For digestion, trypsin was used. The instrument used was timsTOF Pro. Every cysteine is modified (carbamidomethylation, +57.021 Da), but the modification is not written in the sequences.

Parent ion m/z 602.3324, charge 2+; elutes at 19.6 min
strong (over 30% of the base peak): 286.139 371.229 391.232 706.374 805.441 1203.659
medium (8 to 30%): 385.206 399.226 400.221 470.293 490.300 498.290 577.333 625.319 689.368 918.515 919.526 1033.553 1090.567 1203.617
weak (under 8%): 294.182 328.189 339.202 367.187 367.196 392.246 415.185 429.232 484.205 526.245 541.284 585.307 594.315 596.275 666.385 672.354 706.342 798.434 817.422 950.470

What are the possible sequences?
LGDLVESVPFK - very strong

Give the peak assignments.
294.18 (y2 +FK) | 391.23 (y3 +P) | 490.30 (y4 +V) | 577.33 (y5 +S) | 706.37 (y6 +E) | 805.44 (y7 +V) | 1033.55 (y9 +DL) | 1090.57 (y10 +G) | 286.14 (b3 +LGD) | 399.23 (b4 +L) | 498.29 (b5 +V) | 371.23 (a4) | 470.29 (a5) | 1203.66 (precursor) | 385.21 (int(GDLV)) | 429.23 (int(LVES))

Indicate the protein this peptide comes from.
Restriction modification system DNA specificity domain (Amuc_1914, B2UNL1), residues 231 to 241.

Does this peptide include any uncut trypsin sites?
Zero.

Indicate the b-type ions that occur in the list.
b3, b4 and b5.